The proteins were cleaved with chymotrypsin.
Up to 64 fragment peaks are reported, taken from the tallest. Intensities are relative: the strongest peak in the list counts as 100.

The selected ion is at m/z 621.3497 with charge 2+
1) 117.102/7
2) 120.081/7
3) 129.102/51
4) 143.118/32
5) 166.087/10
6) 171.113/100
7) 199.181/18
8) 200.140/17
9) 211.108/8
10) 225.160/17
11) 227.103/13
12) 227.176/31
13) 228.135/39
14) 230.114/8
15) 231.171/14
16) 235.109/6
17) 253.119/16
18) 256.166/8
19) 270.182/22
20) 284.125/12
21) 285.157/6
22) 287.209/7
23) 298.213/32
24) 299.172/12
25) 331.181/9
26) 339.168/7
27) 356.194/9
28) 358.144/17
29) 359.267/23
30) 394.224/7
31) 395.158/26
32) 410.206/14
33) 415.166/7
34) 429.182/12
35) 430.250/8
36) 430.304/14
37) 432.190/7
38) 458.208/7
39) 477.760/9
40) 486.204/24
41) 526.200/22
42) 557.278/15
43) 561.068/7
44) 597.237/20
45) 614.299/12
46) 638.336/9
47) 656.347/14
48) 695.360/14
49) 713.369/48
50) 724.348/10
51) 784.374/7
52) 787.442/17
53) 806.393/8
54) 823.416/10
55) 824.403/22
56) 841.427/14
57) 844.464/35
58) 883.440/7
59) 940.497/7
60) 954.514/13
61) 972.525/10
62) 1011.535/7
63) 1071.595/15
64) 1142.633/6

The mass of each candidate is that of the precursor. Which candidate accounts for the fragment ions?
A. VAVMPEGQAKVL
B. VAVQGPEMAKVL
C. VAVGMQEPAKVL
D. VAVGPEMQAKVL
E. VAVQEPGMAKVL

VAVQGPEMAKVL, choice B.

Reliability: 0.99
Peak labels:
mz,ion
231.171,y2
359.267,y3
430.304,y4
787.442,y7
394.224,y7 2+
844.464,y8
972.525,y9
1071.595,y10
1142.633,y11
171.113,b2
270.182,b3
883.440,b9
1011.535,b10
954.514,y9-H2O
477.760,y9-H2O 2+
143.118,a2
284.125,int GPE
285.157,int VQG
299.172,int AVQ
331.181,int MAK
356.194,int AVQG
358.144,int PEM
415.166,int GPEM
429.182,int PEMA
430.250,int MAKV
557.278,int PEMAK
656.347,int PEMAKV